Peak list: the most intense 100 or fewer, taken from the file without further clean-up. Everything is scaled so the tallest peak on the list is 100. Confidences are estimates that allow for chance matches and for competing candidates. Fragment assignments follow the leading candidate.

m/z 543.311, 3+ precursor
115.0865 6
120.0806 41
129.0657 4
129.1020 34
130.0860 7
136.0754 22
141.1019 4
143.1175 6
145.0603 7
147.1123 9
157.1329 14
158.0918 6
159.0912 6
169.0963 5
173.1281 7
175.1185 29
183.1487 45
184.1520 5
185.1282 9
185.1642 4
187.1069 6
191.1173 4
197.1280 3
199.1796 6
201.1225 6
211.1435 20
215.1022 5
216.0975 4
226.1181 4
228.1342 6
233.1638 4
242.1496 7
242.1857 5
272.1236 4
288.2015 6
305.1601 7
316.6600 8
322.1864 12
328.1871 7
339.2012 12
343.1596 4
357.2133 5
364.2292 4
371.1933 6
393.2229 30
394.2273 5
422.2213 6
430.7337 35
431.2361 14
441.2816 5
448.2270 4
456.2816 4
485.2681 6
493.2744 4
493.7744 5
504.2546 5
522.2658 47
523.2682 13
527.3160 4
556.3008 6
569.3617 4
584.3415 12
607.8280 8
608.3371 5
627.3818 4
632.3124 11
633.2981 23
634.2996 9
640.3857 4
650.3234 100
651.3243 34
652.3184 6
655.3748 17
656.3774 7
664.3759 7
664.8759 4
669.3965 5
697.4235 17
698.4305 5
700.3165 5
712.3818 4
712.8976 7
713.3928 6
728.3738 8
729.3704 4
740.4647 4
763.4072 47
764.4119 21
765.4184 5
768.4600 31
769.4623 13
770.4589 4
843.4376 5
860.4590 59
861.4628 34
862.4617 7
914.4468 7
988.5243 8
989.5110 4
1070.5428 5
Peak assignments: {"175.1185": "y(1) +R", "322.1864": "y(2) +F", "393.2229": "y(3) +A", "522.2658": "y(4) +E", "650.3234": "y(5) +Q", "763.4072": "y(6) +L", "860.4590": "y(7) +P", "430.7337": "y(7)++", "988.5243": "y(9) +GA", "242.1857": "b(2) +LK", "357.2133": "b(3) +D", "456.2816": "b(4) +V", "569.3617": "b(5) +I", "697.4235": "b(7) +AG", "768.4600": "b(8) +A", "158.0918": "y(1)-NH3", "305.1601": "y(2)-NH3", "504.2546": "y(4)-H2O", "632.3124": "y(5)-H2O", "633.2981": "y(5)-NH3", "316.6600": "y(5)-H2O++", "843.4376": "y(7)-NH3", "422.2213": "y(7)-NH3++", "339.2012": "b(3)-H2O", "740.4647": "a(8)", "129.0657": "int AG", "141.1019": "int AP-CO", "157.1329": "int IA-CO", "169.0963": "int AP", "183.1487": "int PL-CO", "185.1282": "int IA", "187.1069": "int DV-CO", "211.1435": "int PL", "215.1022": "int DV", "226.1181": "int GAP", "242.1496": "int LQ", "328.1871": "int DVI", "371.1933": "int LQE", "120.0806": "F immonium", "184.1520": "int PL-CO isotope", "394.2273": "y(3) isotope", "431.2361": "y(7)++ isotope", "523.2682": "y(4) isotope", "634.2996": "y(5)-NH3 isotope", "651.3243": "y(5) isotope", "698.4305": "b(7) isotope", "764.4119": "y(6) isotope", "765.4184": "y(6) 2nd isotope", "769.4623": "b(8) isotope", "770.4589": "b(8) 2nd isotope", "861.4628": "y(7) isotope", "862.4617": "y(7) 2nd isotope"}
Proposed peptides:
#1 LKDVIAGAPLQEAFR [very strong]
Molecular formula: C74H122N20O21 | Matched intensity: 73% | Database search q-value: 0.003 | Measured neutral mass: 1626.911 Da | Residues whose order the peaks leave open: L1-K2

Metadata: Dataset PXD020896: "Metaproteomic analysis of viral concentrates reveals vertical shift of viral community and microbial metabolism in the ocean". Conditions of this sample: organism: marine metagenome; material: seawater viral concentrate; extract: exoproteins 10 kDa to 0.2 µm, TCA/acetone precipitated. Protein digestion was performed with trypsin. The fragmentation method was HCD, and the measurements were made on Q Exactive.